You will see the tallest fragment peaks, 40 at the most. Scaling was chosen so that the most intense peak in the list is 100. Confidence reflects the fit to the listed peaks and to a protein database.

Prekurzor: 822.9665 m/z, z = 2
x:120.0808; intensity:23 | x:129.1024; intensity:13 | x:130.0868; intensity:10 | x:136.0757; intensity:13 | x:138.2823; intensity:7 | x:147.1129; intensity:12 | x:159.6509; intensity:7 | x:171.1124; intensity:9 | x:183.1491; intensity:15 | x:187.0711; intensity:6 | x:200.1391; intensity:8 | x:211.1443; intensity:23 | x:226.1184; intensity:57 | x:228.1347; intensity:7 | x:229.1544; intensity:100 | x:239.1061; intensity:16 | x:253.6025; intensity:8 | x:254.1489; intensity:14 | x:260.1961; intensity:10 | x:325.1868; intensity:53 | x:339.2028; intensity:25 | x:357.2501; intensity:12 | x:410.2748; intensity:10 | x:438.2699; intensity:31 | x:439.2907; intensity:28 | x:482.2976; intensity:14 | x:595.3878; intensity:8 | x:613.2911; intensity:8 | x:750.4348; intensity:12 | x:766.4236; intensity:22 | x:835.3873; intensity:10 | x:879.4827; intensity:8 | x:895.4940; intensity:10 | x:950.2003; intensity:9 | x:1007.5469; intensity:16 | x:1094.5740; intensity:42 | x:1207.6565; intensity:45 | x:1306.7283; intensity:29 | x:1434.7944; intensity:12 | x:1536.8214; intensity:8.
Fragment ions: 147.1129 = y1 +K, 260.1961 = y2 +L, 750.4348 = y6, 879.4827 = y7 +E, 1007.5469 = y8 +Q, 1094.5740 = y9 +S, 1207.6565 = y10 +L, 1306.7283 = y11 +V, 1434.7944 = y12 +Q, 766.4236 = y13++ +P, 211.1443 = b2 +IP, 339.2028 = b3 +Q, 438.2699 = b4 +V, 895.4940 = b8, 129.1024 = y1-H2O, 130.0868 = y1-NH3, 183.1491 = a2, 410.2748 = a4, 200.1391 = internal QV-CO, 226.1184 = internal PQ, 228.1347 = internal QV, 325.1868 = internal PQV, 120.0808 = imm. F
Best hit: IPQVLSQEFTELLK
Est. probability: 0.99
Chemical formula: C76H125N17O23; Monoisotopic mass: 1643.9134 Da; Mass error: +3.1 ppm; Share of listed intensity explained: 64%; Cleavages seen: 10 of 13; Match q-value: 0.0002; Protein: Wee1-like protein kinase (WEE1, P30291); Protein positions: 534-547; Protein's organism: Homo sapiens; Precursor neutral mass: 1643.918 Da; Residues whose order the peaks leave open: F9-L12

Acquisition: Origin (species): Homo sapiens. Experimental condition: strain: SMS-CTR; material: rhabdomyosarcoma cell line; genotype: HRAS Q61K mutant; extract: multiplexed kinase inhibitor bead enrichment. Proteins were digested with trypsin. MS/MS on Q Exactive HF, fragmentation by HCD.